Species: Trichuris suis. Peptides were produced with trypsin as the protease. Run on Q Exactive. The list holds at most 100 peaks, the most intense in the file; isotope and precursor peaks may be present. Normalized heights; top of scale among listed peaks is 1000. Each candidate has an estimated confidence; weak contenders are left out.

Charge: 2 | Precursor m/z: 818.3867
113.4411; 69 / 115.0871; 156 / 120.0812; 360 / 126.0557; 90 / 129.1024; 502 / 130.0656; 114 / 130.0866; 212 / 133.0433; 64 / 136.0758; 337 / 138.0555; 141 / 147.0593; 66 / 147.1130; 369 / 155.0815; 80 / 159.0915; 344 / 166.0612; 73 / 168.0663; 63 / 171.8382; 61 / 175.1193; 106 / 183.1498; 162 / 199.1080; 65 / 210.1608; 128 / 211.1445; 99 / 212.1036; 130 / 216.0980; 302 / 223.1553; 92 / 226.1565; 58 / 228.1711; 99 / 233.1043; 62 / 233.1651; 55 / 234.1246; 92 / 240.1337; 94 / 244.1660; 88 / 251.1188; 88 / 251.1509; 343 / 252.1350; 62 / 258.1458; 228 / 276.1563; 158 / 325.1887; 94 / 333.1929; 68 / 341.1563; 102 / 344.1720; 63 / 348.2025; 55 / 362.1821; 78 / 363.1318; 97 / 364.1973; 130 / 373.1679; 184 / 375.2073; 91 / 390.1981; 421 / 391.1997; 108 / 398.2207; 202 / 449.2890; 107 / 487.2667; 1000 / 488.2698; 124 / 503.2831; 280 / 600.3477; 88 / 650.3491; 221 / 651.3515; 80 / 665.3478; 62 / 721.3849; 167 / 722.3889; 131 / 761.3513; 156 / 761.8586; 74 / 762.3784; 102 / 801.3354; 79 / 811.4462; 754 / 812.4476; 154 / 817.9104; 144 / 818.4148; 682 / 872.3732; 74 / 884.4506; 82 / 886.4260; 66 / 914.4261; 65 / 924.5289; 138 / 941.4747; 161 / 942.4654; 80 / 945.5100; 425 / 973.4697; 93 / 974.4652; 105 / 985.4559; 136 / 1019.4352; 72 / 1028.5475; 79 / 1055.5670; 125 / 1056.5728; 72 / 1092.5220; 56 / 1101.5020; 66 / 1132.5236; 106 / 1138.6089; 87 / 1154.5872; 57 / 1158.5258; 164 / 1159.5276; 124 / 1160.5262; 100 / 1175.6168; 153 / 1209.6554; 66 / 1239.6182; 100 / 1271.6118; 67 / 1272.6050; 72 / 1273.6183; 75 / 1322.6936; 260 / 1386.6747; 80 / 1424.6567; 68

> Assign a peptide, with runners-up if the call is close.
TNM(+15.99)AM(+15.99)MLPNLPGWK
ID confidence: 98%

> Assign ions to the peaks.
y4 487.2667 | y7 811.4462 | y1-H2O 129.1024 | y1 147.1130 | imm. W 159.0915 | b2 216.0980 | y1-NH3 130.0866 | y7 isotope 812.4476 | y8 924.5289 | y9 1055.5670 | y4 isotope 488.2698 | b3 363.1318 | internal LPN 325.1887 | y5 600.3477 | y10-CH4SO 1138.6089 | y9 isotope 1056.5728 | y2 333.1929

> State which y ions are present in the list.
y1, y2, y4, y5, y7, y8 and y9.

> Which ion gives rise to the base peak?
That peak, m/z 487.2667, is y4: the last 4 residues (PGWK), charge 1+.